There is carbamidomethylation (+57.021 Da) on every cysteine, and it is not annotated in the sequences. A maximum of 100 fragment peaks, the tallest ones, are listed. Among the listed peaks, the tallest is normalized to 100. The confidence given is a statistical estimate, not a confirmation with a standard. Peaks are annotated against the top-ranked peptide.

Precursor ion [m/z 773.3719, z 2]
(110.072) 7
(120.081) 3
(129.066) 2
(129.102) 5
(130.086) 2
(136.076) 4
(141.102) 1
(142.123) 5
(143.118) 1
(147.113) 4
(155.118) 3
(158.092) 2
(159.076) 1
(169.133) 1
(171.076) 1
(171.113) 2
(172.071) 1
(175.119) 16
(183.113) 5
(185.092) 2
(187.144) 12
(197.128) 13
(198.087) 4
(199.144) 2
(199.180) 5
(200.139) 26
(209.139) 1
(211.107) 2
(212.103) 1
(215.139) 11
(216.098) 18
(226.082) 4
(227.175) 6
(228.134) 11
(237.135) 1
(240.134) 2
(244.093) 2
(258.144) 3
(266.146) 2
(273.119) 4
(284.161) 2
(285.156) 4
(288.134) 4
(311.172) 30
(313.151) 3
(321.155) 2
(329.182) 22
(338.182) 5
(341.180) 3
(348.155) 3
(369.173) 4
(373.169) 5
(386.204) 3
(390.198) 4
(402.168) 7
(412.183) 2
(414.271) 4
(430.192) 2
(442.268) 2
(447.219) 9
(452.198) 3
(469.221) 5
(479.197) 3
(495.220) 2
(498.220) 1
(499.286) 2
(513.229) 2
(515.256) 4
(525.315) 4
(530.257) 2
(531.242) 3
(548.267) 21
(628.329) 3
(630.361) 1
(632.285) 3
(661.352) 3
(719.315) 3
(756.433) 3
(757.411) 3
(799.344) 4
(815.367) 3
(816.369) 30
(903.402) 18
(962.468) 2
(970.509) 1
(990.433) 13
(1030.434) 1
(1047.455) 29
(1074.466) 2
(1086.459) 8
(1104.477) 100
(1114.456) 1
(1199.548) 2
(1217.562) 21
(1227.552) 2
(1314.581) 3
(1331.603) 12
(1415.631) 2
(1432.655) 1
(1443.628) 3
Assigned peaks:
| m/z | ion |
|---|---|
| 136.076 | immonium Y |
| 143.118 | int LG-CO |
| 158.092 | y1-NH3 |
| 171.113 | int LG |
| 175.119 | y1 |
| 185.092 | int SP |
| 187.144 | a2 |
| 197.128 | b2-H2O |
| 198.087 | int TN-H2O |
| 200.139 | int NL-CO |
| 215.139 | b2 |
| 216.098 | int TN |
| 228.134 | int NL |
| 285.156 | int NLG |
| 311.172 | b3-H2O |
| 321.155 | y2-NH3 |
| 329.182 | b3 |
| 338.182 | y2 |
| 348.155 | int PSY |
| 386.204 | int TNLG |
| 414.271 | a4 |
| 442.268 | b4 |
| 469.221 | y3 |
| 479.197 | int PSYM |
| 499.286 | b5 |
| 632.285 | y4 |
| 719.315 | y5 |
| 799.344 | y6-NH3 |
| 816.369 | y6 |
| 903.402 | y7 |
| 990.433 | y8 |
| 1030.434 | y9-NH3 |
| 1047.455 | y9 |
| 1086.459 | y10-H2O |
| 1104.477 | y10 |
| 1199.548 | y11-H2O |
| 1217.562 | y11 |
| 1314.581 | y12-NH3 |
| 1331.603 | y12 |
| 1415.631 | y13-NH3 |
| 1432.655 | y13 |
Peptide call: ITNLGGSSPSYMYR (0.99)
PTMs: none
Elemental formula: C67H104N18O22S
Calculated monoisotopic mass: 1544.7293 Da
Precursor mass error: -0.1 ppm
Matched intensity: 70%
Bonds covered: 13 of 13
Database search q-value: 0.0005
Measured neutral mass: 1544.729 Da
Cleavage: one end was not made by the enzyme

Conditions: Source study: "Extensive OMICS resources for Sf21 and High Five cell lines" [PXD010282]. The study covers Spodoptera frugiperda and Trichoplusia ni. Recorded for this sample: strain: Sf21; material: cells; extract: tryptic peptides, high pH reversed-phase prefractionated; method: MaxQuant Andromeda peak list, HCD FTMS. Protein cleavage by trypsin. Peaks come from MaxQuant's processed lists, in which most multiply charged fragments are given as 1+.